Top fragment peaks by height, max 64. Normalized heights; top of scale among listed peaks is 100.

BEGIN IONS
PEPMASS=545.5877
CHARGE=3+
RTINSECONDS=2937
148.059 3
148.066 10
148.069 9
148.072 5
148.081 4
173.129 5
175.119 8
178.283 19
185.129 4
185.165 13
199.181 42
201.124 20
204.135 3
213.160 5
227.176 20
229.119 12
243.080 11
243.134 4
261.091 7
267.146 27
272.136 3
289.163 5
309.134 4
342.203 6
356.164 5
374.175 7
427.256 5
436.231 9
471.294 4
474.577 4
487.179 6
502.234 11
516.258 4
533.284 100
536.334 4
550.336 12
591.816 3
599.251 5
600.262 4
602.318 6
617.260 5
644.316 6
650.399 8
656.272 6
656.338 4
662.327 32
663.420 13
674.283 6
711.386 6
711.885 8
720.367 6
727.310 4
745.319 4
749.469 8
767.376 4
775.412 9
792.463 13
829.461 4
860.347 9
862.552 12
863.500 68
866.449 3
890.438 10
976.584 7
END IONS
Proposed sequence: AMLQDGEDIEPFNR (confident)
PTMs: none; Elemental formula: C69H107N19O25S; Theoretical neutral mass: 1633.7406 Da; Explained intensity: 35%
Marked peaks: 175.119 -> y(1), 267.146 -> y(4)++, 272.136 -> y(2)-NH3, 289.163 -> y(2), 374.175 -> internal EPF, 436.231 -> y(3), 516.258 -> y(4)-NH3, 533.284 -> y(4), 599.251 -> b(6)-NH3, 644.316 -> y(5)-H2O, 662.327 -> y(5), 727.310 -> b(7)-H2O, 745.319 -> b(7), 775.412 -> y(6), 860.347 -> b(8), 890.438 -> y(7)

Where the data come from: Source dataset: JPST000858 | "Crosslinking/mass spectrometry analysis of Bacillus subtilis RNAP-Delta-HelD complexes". Sample conditions: organism: Bacillus subtilis; material: purified RNA polymerase complex; genotype: RNAP from helD and rpoE (delta) deletion strain; treatment: HelD added; extract: SEC-enriched crosslinked peptides; fraction: SEC fraction 9. Peptides were produced with trypsin as the protease. The instrument was Orbitrap Fusion Lumos.